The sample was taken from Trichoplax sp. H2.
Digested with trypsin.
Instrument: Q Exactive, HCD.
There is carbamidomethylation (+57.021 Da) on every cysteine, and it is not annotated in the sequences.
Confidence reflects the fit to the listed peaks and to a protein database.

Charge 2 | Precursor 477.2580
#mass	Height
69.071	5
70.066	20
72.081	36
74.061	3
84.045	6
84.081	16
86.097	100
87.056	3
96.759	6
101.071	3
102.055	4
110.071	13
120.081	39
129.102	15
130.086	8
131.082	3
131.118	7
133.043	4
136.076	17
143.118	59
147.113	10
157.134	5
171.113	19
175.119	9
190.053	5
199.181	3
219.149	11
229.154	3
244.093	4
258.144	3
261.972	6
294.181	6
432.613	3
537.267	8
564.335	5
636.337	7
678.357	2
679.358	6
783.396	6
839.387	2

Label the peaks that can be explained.
147.113	y1 +K
294.181	y2 +F
537.267	y4 +NE
636.337	y5 +V
783.396	y6 +F
171.113	b2 +AV
129.102	y1-H2O
130.086	y1-NH3
143.118	a2
244.093	int NE
72.081	imm(V)
84.045	imm(E-H2O)
84.081	imm(K-NH3)
87.056	imm(N)
102.055	imm(E)
120.081	imm(F)

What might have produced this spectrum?
1) AVFVNEFK [99%]

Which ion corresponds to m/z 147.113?
m/z 147.113: y1, the last residue (K), charge 1+.

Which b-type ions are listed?
b2.

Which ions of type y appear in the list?
y1, y2, y4, y5 and y6.